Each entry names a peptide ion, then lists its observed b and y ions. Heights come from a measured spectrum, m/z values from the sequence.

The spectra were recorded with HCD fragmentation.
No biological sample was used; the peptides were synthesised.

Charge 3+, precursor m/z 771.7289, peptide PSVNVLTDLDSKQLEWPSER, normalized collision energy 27
175.119	21	y1
185.092	57	b2
284.160	32	b3
391.194	5	y3
398.203	38	b4
488.246	84	y4
497.272	62	b5
586.807	12	y9(2+)
610.356	17	b6
630.323	41	y10(2+)
674.326	82	y5
699.367	14	b13(2+)
711.404	7	b7
744.378	33	y12(2+)
755.909	7	b14(2+)
801.892	9	y13(2+)
803.368	54	y6
826.430	17	b8
852.415	49	y14(2+)
908.957	100	y15(2+)
913.470	8	b16(2+)
916.452	49	y7
939.515	9	b9
958.492	37	y16(2+)
1015.513	59	y17(2+)
1044.511	46	y8
1054.542	14	b10
1065.047	42	y18(2+)
1108.563	36	y19(2+)
1259.638	12	y10
1269.668	8	b12
1374.665	12	y11

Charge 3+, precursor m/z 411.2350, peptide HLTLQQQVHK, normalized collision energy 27
147.113	33	y1
192.124	2	y3(2+)
251.150	85	b2
256.153	2	y4(2+)
284.172	48	y2
297.174	20	b5(2+)
320.182	6	y5(2+)
352.198	100	b3
361.203	12	b6(2+)
383.240	38	y3
425.233	3	b7(2+)
440.754	3	y7(2+)
465.282	91	b4
491.277	18	y8(2+)
511.299	32	y4
543.296	3	b9(2+)
547.819	11	y9(2+)
593.341	48	b5
639.357	44	y5
721.399	11	b6
767.416	9	y6
849.458	8	b7
880.500	3	y7
948.526	12	b8

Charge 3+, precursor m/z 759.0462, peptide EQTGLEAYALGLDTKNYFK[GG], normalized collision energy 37
258.108	31	b2
261.156	100	y1
359.156	8	b3
408.224	64	y2
529.262	4	b5
658.304	7	b6
685.330	17	y4
729.341	18	b7
813.425	24	y5
914.473	28	y6
1029.500	27	y7
1142.584	16	y8
1199.605	37	y9
1312.690	14	y10
1383.727	7	y11

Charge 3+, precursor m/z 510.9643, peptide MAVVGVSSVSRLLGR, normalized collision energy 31
175.119	2	y1
203.085	36	b2
302.153	20	b3
401.222	1	b4
444.275	2	y8(2+)
487.791	9	y9(2+)
537.325	8	y10(2+)
565.836	100	y11(2+)
615.370	93	y12(2+)
664.904	56	y13(2+)
700.423	32	y14(2+)

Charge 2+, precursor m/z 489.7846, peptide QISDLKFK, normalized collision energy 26
147.113	18	y1
242.150	14	b2
294.181	29	y2
369.213	29	y6(2+)
422.276	14	y3
535.360	32	y4
650.387	14	y5
737.419	100	y6
832.456	7	b7
850.503	7	y7

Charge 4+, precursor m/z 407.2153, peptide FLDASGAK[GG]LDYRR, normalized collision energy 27
175.119	7	y1
247.645	68	y3(2+)
261.160	10	b2
305.159	2	y4(2+)
345.861	4	y7(3+)
361.701	10	y5(2+)
364.868	2	y8(3+)
376.187	9	b3
393.879	6	y9(3+)
417.558	2	y10(3+)
447.224	2	b4
455.901	1	y11(3+)
482.770	15	y6(2+)
494.283	8	y3
518.288	21	y7(2+)
546.799	60	y8(2+)
590.315	100	y9(2+)
625.834	46	y10(2+)
683.347	46	y11(2+)

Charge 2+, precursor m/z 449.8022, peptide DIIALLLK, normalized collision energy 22
147.113	2	y1
229.118	42	b2
260.197	5	y2
335.747	10	y6(2+)
342.202	7	b3
373.281	4	y3
413.239	4	b4
486.365	9	y4
526.324	1	b5
557.402	39	y5
670.486	100	y6